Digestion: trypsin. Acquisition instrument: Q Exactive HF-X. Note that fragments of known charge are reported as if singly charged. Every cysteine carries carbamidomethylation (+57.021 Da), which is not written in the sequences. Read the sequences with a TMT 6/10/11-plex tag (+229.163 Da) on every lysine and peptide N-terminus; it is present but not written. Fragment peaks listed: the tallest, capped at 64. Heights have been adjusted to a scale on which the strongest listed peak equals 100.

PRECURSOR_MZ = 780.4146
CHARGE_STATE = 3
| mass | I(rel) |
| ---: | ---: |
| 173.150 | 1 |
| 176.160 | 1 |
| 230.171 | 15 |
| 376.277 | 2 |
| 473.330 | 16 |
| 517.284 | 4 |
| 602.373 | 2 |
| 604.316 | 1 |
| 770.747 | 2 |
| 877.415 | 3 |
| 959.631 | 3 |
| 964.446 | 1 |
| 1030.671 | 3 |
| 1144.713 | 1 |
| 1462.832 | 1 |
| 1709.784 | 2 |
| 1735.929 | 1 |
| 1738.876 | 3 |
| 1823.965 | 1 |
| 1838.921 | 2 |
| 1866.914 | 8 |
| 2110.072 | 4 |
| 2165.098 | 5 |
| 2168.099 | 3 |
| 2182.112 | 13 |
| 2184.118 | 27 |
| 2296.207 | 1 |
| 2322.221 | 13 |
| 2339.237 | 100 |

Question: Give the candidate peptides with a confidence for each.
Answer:
1. GTESGSESGSSNAKEPK, 99%

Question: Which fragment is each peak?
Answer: y1 at 376.28 | y2 at 473.33 | y3 at 602.37 | y4 at 959.63 | y5 at 1030.67 | y6 at 1144.71 | y10 at 1462.83 | y13 at 1735.93 | b3 at 517.28 | b4 at 604.32 | b7 at 877.42 | b8 at 964.45 | b15 at 1866.91 | a15 at 1838.92 | precursor at 2339.24 | cleaved tag at 230.17

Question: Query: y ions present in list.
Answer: y1, y2, y3, y4, y5, y6, y10 and y13.

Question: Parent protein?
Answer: Small ribosomal subunit protein bS1m (MRPS28, Q9Y2Q9), residues 30 to 46.